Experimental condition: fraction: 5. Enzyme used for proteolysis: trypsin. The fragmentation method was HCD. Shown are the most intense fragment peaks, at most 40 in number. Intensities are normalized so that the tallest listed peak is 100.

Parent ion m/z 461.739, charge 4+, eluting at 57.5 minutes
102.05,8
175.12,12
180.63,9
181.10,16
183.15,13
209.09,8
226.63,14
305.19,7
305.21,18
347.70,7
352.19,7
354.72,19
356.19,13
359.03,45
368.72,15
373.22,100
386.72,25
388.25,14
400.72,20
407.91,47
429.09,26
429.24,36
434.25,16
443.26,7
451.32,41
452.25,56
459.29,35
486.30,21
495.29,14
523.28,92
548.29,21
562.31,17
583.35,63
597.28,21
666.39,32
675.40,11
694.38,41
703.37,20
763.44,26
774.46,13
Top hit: [TMTpro]-EAGIVHS[Phospho]DAEK[TMTpro]
Match probability: 0.80
Measured neutral mass: 1842.927 Da
Peak assignments:
102.05,8 = imm(E)
175.12,12 = none
180.63,9 = none
181.10,16 = none
183.15,13 = none
209.09,8 = none
226.63,14 = none
305.19,7 = none
305.21,18 = intact tag
347.70,7 = none
352.19,7 = none
354.72,19 = none
356.19,13 = none
359.03,45 = none
368.72,15 = none
373.22,100 = none
386.72,25 = none
388.25,14 = none
400.72,20 = none
407.91,47 = none
429.09,26 = none
429.24,36 = none
434.25,16 = b1
443.26,7 = none
451.32,41 = y1
452.25,56 = none
459.29,35 = none
486.30,21 = none
495.29,14 = none
523.28,92 = none
548.29,21 = b8-H3PO4++
562.31,17 = b3
583.35,63 = none
597.28,21 = b8++
666.39,32 = none
675.40,11 = b4
694.38,41 = none
703.37,20 = none
763.44,26 = none
774.46,13 = b5